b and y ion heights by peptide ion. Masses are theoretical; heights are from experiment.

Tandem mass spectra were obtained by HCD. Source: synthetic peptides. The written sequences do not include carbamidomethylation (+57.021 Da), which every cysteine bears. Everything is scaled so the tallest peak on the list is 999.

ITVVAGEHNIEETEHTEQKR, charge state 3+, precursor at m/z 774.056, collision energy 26
(175.119,103) = y1
(215.139,231) = b2
(314.207,174) = b3
(399.714,60) = y6++
(413.276,102) = b4
(484.313,59) = b5
(514.760,58) = y8++
(560.315,31) = y4
(579.281,62) = y9++
(661.363,68) = y5
(697.352,51) = b13++
(757.366,91) = y12++
(825.895,336) = y13++
(830.402,29) = b15++
(890.416,112) = y14++
(918.927,748) = y15++
(927.464,31) = y7
(945.447,45) = b17++
(954.446,999) = y16++
(1003.980,606) = y17++
(1028.512,47) = y8
(1053.514,503) = y18++
(1073.524,69) = b19++
(1104.038,110) = y19++
(1163.605,31) = b11
(1286.597,47) = y10

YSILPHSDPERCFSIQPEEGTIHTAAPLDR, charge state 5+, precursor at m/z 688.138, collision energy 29
(175.119,138) = y1
(251.103,209) = b2
(356.195,13) = b6++
(364.187,66) = b3
(440.735,144) = y8++
(477.271,34) = b4
(500.283,166) = y4
(502.923,167) = y14+++
(563.928,45) = b14+++
(571.320,114) = y5
(576.312,120) = y11++
(601.623,13) = b15+++
(640.833,158) = y12++
(642.357,205) = y6
(705.355,89) = y13++
(728.338,122) = b12++
(743.405,305) = y7
(753.881,999) = y14++
(801.872,34) = b13++
(817.910,25) = y15++
(842.080,109) = y22+++
(845.388,240) = b14++
(880.464,260) = y8
(901.930,141) = b15++
(909.433,88) = y24+++
(913.441,54) = b8
(955.119,26) = y25+++
(956.120,19) = b25+++
(965.959,93) = b16++
(987.470,127) = y26+++
(993.548,35) = y9
(1151.617,13) = y11
(1455.669,32) = b12

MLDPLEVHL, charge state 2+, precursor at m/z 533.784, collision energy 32
(132.102,38) = y1
(245.132,405) = b2
(269.161,808) = y2
(354.208,288) = y6++
(360.159,274) = b3
(368.229,275) = y3
(411.721,47) = y7++
(497.272,143) = y4
(610.356,163) = y5
(707.409,999) = y6
(822.436,562) = y7
(935.520,129) = y8

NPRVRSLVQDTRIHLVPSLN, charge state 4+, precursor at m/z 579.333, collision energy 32
(133.061,190) = y1
(246.145,22) = y2
(312.190,10) = b5++
(390.224,6) = y7++
(430.230,53) = y4
(461.783,8) = b8++
(525.812,5) = b9++
(558.317,187) = b14+++
(583.325,235) = b10++
(596.011,362) = b15+++
(623.374,69) = b5
(629.034,999) = b16+++
(632.854,144) = y11++
(633.849,84) = b11++
(661.385,37) = b17+++
(690.396,709) = b18+++
(728.090,200) = b19+++
(893.513,6) = b15++
(943.048,13) = b16++
(1035.090,8) = b18++

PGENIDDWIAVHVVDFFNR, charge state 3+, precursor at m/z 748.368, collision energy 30
(155.081,96) = b2
(175.119,118) = y1
(284.124,119) = b3
(398.167,98) = b4
(436.230,85) = y3
(517.264,664) = y8++
(566.799,94) = y9++
(583.299,463) = y4
(602.317,188) = y10++
(658.859,119) = y11++
(674.320,385) = b12++
(698.326,395) = y5
(723.854,187) = b13++
(741.305,69) = b7
(751.899,226) = y12++
(797.394,999) = y6
(809.412,84) = y13++
(866.926,130) = y14++
(896.462,717) = y7
(927.384,215) = b8
(1033.521,647) = y8
(1040.468,120) = b9
(1111.505,154) = b10
(1132.590,153) = y9
(1203.627,230) = y10
(1210.574,176) = b11

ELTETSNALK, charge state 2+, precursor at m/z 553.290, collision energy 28
(147.113,369) = y1
(243.134,311) = b2
(260.197,132) = y2
(331.234,45) = y3
(344.182,48) = b3
(432.227,263) = y8++
(445.277,74) = y4
(532.309,390) = y5
(574.272,51) = b5
(633.357,900) = y6
(762.399,430) = y7
(863.447,999) = y8

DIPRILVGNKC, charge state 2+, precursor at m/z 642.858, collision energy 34
(179.048,999) = y1
(229.118,210) = b2
(298.182,7) = b5++
(307.143,752) = y2
(326.171,9) = b3
(354.724,10) = b6++
(421.186,117) = y3
(478.208,405) = y4
(482.272,214) = b4
(528.803,834) = y9++
(553.838,39) = b10++
(577.276,97) = y5
(585.345,404) = y10++
(595.356,165) = b5
(690.360,60) = y6
(708.440,472) = b6
(803.444,40) = y7
(807.509,748) = b7
(864.530,429) = b8
(959.545,28) = y8
(978.573,839) = b9
(1056.598,432) = y9
(1106.668,309) = b10

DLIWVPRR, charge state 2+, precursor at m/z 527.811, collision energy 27
(175.119,181) = y1
(229.118,249) = b2
(264.174,13) = y4++
(342.202,169) = b3
(357.214,188) = y5++
(413.756,227) = y6++
(428.273,294) = y3
(470.298,999) = y7++
(527.341,302) = y4
(627.350,40) = b5
(713.421,284) = y5
(826.505,42) = y6
(880.504,106) = b7

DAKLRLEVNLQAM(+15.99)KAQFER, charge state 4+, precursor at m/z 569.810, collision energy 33
(175.119,609) = y1
(187.071,220) = b2
(292.679,66) = b5++
(304.162,76) = y2
(349.221,63) = b6++
(389.714,197) = y6++
(413.743,171) = b7++
(451.230,226) = y3
(451.231,226) = y11+++
(463.277,165) = b8++
(498.750,377) = y8++
(520.298,548) = b9++
(562.779,184) = y9++
(576.840,322) = b10++
(579.289,610) = y4
(584.352,96) = b5
(616.996,122) = y15+++
(619.322,269) = y10++
(640.870,235) = b11++
(650.326,999) = y5
(654.691,568) = y16+++
(676.388,631) = b12++
(697.389,626) = y17+++
(721.069,87) = y18+++
(725.877,78) = y12++
(749.906,76) = b13++
(778.421,375) = y6
(826.478,159) = b7
(996.493,102) = y8
(1039.589,125) = b9

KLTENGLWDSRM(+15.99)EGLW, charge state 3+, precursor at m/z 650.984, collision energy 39
(205.097,999) = y1
(242.186,168) = b2
(318.181,83) = y2
(322.174,13) = b6++
(343.234,61) = b3
(472.277,62) = b4
(586.320,34) = b5
(643.341,129) = b6
(650.836,29) = b11++
(756.425,119) = b7
(817.386,38) = b14++
(894.414,32) = y7
(942.504,31) = b8
(1009.441,45) = y8
(1057.531,33) = b9
(1195.520,20) = y9

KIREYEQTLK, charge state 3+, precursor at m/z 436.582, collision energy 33
(147.113,645) = y1
(242.186,65) = b2
(260.197,218) = y2
(345.700,39) = b5++
(361.245,116) = y3
(398.287,23) = b3
(410.222,278) = b6++
(474.251,136) = b7++
(489.303,87) = y4
(524.775,104) = b8++
(527.330,27) = b4
(533.780,222) = y8++
(581.317,175) = b9++
(590.322,999) = y9++
(618.346,83) = y5
(690.393,46) = b5
(781.409,21) = y6
(819.436,280) = b6
(910.452,36) = y7
(947.495,74) = b7
(1048.542,29) = b8

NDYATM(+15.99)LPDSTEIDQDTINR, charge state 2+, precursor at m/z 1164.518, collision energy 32
(175.119,46) = y1
(230.077,119) = b2
(289.162,55) = y2
(393.140,243) = b3
(402.246,31) = y3
(464.178,72) = b4
(503.294,190) = y4
(565.225,55) = b5
(618.321,54) = y5
(712.261,68) = b6
(746.379,224) = y6
(752.350,40) = y13++
(808.892,35) = y14++
(825.345,45) = b7
(861.406,146) = y7
(974.490,88) = y8
(1103.533,64) = y9
(1204.580,49) = y10
(1291.612,184) = y11
(1406.639,64) = y12
(1503.692,999) = y13
(1616.776,169) = y14
(1763.812,29) = y15
(1864.859,18) = y16

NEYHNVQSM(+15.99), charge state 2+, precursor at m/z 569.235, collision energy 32
(166.053,850) = y1
(244.093,159) = b2
(253.085,999) = y2
(329.633,7) = b5++
(379.167,31) = b6++
(381.144,49) = y3
(407.156,68) = b3
(443.196,7) = b7++
(480.212,17) = y4
(486.712,9) = b8++
(544.215,249) = b4
(594.255,21) = y5
(658.258,471) = b5
(731.314,30) = y6
(757.326,470) = b6
(885.385,227) = b7
(894.377,53) = y7
(972.417,33) = b8